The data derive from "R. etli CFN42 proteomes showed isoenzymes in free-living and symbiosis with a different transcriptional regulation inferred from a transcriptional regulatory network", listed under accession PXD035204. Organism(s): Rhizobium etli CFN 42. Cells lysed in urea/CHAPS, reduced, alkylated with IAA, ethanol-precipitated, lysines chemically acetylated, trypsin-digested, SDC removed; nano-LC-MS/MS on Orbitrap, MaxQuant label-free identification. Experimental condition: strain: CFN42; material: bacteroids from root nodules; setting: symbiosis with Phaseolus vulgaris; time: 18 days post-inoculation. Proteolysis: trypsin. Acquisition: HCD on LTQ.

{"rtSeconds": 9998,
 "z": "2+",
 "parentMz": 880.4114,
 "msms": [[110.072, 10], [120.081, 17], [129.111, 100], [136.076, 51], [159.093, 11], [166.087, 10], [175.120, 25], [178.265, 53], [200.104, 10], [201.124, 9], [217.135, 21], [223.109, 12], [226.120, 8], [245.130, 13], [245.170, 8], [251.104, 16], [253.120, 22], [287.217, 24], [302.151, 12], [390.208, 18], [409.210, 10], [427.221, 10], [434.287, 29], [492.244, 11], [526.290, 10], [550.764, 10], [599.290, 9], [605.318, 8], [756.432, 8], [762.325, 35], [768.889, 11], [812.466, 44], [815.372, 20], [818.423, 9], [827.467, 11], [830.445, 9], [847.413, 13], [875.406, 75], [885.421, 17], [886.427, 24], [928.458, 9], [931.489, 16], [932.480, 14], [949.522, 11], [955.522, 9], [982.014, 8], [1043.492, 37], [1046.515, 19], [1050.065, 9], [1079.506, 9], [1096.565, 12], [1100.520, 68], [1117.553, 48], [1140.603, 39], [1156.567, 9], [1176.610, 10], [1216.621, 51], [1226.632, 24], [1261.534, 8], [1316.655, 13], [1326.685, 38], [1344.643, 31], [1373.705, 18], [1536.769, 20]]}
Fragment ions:
ion	m/z
y1 +F	166.087
y2 +S	253.120
y8	885.421
b2 +AQ	200.104
b6	762.325
b7 +L	875.406
b9 +PA	1043.492
b10 +G	1100.520
b10++	550.764
b11++ +P	599.290
b12 +F	1344.643
a7	847.413
a12	1316.655
internal-PAG	226.120
internal-GPF	302.151
immonium H	110.072
immonium F	120.081
immonium Y	136.076
Assignment: AQFYHDLPAGPFYSF
Est. probability: 99%
Error: +2.3 ppm
Share of listed intensity explained: 33%
Bond coverage: 9 of 14
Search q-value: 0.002
Source protein: Probable chloride peroxidase protein (RHE_CH02571, Q2K741)
Taxon: Rhizobium etli